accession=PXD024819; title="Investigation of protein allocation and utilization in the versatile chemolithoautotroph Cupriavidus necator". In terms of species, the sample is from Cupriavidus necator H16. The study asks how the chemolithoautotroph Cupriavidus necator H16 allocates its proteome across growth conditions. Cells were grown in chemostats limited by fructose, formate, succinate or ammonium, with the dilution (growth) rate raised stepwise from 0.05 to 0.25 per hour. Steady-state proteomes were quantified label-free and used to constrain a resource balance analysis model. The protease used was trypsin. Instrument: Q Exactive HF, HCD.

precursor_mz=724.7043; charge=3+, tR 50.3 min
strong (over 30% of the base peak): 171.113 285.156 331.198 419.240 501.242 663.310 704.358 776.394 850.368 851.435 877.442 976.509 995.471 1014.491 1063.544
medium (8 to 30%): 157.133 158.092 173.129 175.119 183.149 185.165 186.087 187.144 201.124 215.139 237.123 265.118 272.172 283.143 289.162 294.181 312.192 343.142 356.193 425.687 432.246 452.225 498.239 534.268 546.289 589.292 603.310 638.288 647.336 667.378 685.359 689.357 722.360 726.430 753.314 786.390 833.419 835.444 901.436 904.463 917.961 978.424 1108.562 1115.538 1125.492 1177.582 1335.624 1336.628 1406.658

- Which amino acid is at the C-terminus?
  Lysine, K.

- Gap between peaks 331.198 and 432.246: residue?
  Observed difference: 101.048. Matching residue: threonine (T). Residue mass: 101.048.

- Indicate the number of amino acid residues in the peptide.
  It contains 21 residues.

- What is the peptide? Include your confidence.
  * AVNAPLTVAGYTYFGTNTPSK - almost certain

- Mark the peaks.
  {"y7": 704.358, "y8": 851.435, "y3": 331.198, "b3": 285.156, "y9": 1014.491, "b2": 171.113, "y10": 1115.538, "b4": 356.193, "y12 iso1": 1336.628, "y12": 1335.624, "y13": 1406.658, "internal PLT-H2O": 294.181, "internal PLT": 312.192, "y8-H2O": 833.419, "y6": 647.336, "b7": 667.378, "y5": 546.289, "y4": 432.246}
Further peaks fit a co-eluting peptide: AGADTFVAGSAVFGAPDADGGYR (3+), giving y1 175.119, y4 452.225, y6 638.288, y7 753.314, y8 850.368, y10 978.424, y11 1125.492